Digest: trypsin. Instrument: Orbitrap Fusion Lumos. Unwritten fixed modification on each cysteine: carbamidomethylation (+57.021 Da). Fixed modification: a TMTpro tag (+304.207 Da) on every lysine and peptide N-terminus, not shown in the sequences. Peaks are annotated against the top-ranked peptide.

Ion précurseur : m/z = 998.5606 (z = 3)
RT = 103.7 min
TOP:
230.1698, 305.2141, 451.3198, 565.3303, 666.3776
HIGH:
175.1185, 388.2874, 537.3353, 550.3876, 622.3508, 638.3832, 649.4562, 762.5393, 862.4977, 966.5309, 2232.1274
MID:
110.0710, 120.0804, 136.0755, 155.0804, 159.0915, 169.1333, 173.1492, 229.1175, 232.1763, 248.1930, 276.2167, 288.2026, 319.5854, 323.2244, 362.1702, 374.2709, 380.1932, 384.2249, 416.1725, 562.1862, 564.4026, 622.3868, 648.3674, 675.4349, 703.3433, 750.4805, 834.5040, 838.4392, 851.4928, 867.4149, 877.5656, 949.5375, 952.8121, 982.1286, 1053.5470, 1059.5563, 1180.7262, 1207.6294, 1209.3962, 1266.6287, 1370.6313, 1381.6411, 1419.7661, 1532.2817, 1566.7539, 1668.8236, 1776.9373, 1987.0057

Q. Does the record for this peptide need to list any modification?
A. Modifications to report: none.

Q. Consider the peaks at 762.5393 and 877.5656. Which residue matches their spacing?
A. The separation is 115.0263, consistent with aspartate (D) at residue mass 115.0269.

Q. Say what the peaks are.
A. 120.0804: immonium F, 136.0755: immonium Y, 229.1175: internal-DL, 305.2141: cleaved tag, 362.1702: internal-YTP, 374.2709: a1, 451.3198: y1, 537.3353: a2, 550.3876: y2, 565.3303: b2, 638.3832: a3, 648.3674: b3-18, 649.4562: y3, 666.3776: b3, 762.5393: y4, 834.5040: a5, 862.4977: b5, 877.5656: y5, 949.5375: b6, 1180.7262: y8, 1381.6411: b10, 2232.1274: b15

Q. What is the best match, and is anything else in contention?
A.
1. PYTPVSSDDDKGFVDLVVK | 0.99

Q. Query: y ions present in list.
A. y1, y2, y3, y4, y5 and y8.